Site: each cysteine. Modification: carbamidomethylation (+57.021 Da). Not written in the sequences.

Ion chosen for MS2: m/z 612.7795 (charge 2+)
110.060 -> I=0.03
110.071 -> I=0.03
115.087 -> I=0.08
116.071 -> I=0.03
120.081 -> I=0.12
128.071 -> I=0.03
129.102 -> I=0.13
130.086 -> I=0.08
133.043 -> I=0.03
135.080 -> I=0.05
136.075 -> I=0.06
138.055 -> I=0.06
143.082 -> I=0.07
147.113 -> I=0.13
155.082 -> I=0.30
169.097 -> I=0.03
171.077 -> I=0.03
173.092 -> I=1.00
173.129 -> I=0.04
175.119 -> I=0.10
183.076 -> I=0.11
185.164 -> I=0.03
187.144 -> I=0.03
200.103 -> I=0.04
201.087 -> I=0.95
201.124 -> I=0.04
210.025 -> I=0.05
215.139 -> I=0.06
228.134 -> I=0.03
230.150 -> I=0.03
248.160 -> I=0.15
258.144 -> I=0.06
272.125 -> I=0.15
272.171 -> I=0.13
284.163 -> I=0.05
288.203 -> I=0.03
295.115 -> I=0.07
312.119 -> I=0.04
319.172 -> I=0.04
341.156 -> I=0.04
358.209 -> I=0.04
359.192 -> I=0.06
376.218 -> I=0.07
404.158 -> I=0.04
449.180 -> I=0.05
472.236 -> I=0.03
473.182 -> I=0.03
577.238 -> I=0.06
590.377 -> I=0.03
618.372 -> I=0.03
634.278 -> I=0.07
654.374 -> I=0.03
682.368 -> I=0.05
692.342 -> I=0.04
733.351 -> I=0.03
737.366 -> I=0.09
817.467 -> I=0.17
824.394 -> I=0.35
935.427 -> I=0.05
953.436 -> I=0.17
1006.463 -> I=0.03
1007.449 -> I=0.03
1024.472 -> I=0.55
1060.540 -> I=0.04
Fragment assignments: 175.119 (y1 +R), 953.436 (y8), 1024.472 (y9 +A), 201.087 (b2 +EA), 272.125 (b3 +A), 733.351 (b7), 935.427 (b9 +DS), 1006.463 (y9-18), 1007.449 (y9-17), 183.076 (b2-18), 173.092 (a2), 115.087 (int AA-28), 143.082 (int AA), 136.075 (imm Y)
Sequence: EAAAAYRDSDR (70%); or other (30%)

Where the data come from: Sample organism: Synechococcus elongatus PCC 7942 = FACHB-805. Conditions of this sample: strain: PCC 7942; material: cells; genotype: sucrose export strain (CscB-SPS); extract: streptavidin-enriched biotinylated proteins; comparison: RpaA-APEX2 bait versus parent strain without fusion. Cleavage enzyme: trypsin. MS instrument: Q Exactive. Charge deconvolution was applied to those fragments whose charge was readable.